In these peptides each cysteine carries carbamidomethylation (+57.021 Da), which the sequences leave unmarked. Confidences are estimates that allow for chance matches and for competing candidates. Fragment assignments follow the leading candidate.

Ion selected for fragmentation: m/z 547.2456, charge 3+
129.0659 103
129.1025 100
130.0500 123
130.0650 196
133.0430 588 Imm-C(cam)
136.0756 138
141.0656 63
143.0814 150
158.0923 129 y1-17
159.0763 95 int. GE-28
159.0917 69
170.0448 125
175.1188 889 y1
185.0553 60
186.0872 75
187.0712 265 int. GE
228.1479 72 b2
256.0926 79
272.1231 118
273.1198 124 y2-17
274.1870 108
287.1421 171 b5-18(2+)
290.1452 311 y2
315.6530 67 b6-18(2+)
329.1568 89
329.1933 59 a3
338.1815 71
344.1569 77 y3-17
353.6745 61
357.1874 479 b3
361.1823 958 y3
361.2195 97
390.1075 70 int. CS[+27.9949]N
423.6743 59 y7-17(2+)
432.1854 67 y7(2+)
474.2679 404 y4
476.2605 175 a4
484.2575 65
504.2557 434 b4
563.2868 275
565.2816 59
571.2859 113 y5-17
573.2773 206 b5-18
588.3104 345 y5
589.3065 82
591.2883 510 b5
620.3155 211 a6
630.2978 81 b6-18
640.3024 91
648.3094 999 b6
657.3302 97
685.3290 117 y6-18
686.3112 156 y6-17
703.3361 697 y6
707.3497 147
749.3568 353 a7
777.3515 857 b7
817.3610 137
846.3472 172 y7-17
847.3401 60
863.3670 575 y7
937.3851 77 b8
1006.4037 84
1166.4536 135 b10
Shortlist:
1. RAEFSGECS[+27.9949]NLADR, 0.90
Modified residues: formylation on S9; Chemical formula: C65H102N22O26S; Calculated mass: 1638.7056 Da; Mass error: +5.7 ppm; Intensity explained: 79%; Order not fixed by the main ion series: R1-A2

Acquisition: Organism: Homo sapiens. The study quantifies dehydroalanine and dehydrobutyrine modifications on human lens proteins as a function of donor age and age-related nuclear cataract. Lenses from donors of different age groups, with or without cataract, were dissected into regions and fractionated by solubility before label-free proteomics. Sample details: material: lens fiber cells; extract: urea-insoluble fraction; lens region: inner nucleus. Enzymatic digestion was performed using trypsin. The instrument was Q Exactive, and the fragmentation method was HCD.